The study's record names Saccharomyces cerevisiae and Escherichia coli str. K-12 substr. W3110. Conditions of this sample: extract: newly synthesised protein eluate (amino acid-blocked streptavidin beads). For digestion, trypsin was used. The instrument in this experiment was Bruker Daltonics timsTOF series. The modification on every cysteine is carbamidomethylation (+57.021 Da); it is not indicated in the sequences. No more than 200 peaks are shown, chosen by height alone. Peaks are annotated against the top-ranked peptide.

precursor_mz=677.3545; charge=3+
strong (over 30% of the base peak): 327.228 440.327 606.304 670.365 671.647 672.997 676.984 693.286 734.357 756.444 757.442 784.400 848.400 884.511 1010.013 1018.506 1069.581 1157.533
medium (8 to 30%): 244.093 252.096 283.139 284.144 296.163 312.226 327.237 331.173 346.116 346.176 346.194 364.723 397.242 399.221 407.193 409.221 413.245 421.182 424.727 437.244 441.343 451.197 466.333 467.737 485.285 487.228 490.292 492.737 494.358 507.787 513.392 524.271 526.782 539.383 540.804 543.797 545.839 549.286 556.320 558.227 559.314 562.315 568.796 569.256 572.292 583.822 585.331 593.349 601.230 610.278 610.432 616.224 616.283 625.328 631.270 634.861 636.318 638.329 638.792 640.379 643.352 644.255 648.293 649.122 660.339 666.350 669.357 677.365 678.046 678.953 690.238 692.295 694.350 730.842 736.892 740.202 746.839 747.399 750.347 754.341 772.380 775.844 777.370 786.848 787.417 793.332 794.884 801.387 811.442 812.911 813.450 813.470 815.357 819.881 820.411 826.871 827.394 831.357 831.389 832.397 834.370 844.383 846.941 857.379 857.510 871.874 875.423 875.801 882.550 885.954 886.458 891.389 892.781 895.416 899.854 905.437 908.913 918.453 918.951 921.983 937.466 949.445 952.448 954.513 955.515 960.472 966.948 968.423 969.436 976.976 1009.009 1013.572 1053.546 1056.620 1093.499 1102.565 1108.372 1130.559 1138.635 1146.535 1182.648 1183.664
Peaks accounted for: 549.286 (y4); 606.304 (y5); 734.357 (y6); 848.400 (y7); 1018.506 (y9); 327.237 (b3); 440.327 (b4); 539.383 (b5); 756.444 (b7); 813.470 (b8); 884.511 (b9); 1069.581 (b11); 1182.648 (b12); 485.285 (y4-CH4SO); 670.365 (y6-CH4SO); 784.400 (y7-CH4SO); 831.389 (y7-NH3); 954.513 (y9-CH4SO); 526.782 (b11-NH3^2); 312.226 (internal VVI); 346.116 (internal GCGA); 757.442 (b7 M+1); 955.515 (y9-CH4SO M+1)
Peptide: KVVIVGCGAQGLNQGLNM(+15.99)R
Assignment confidence: very strong, 99%
PTMs: oxidation on M18
Elemental formula: C84H148N28O26S2
Theoretical neutral mass: 2029.0561 Da
Precursor mass error: -7.1 ppm
Backbone bonds with an ion: 12 of 18
Protein: Ketol-acid reductoisomerase (NADP(+)) (ilvC, P58256)
Observed mass: 2029.042 Da
Residues the ladder does not order: K1-V3, G6-C7, L16-R19